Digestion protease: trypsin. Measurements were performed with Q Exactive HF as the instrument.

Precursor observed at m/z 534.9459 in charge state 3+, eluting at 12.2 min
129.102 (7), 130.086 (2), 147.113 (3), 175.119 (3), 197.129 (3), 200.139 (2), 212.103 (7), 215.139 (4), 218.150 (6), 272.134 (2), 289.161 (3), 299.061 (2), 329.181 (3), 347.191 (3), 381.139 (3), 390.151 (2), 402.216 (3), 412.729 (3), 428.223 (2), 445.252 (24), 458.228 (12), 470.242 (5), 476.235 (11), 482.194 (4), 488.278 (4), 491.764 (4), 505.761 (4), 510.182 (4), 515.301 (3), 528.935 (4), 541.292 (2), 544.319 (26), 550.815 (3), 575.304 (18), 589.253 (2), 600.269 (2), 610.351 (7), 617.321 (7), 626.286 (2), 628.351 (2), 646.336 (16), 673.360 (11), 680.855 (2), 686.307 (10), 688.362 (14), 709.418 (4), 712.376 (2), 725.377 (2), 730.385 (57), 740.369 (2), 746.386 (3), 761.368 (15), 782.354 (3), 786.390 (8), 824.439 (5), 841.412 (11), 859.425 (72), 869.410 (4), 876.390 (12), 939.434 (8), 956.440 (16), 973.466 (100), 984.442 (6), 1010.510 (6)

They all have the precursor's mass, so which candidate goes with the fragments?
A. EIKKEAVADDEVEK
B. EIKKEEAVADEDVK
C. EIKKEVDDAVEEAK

The answer is EIKKEVDDAVEEAK, option C. Matched b and y fragment ions: 2 for A, 2 for B and 9 for C.

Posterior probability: 99%
Explained peaks:
- 129.102: y1-H2O
- 130.086: y1-NH3
- 147.113: y1
- 200.139: y2-H2O
- 215.139: a2
- 218.150: y2
- 329.181: y3-H2O
- 347.191: y3
- 412.729: b7-H2O++
- 458.228: y4-H2O
- 470.242: b8-H2O++
- 476.235: y4
- 505.761: b9-H2O++
- 575.304: y5
- 610.351: b5-H2O
- 646.336: y6
- 680.855: y12++
- 709.418: b6-H2O
- 761.368: y7
- 876.390: y8
- 1010.510: b9-H2O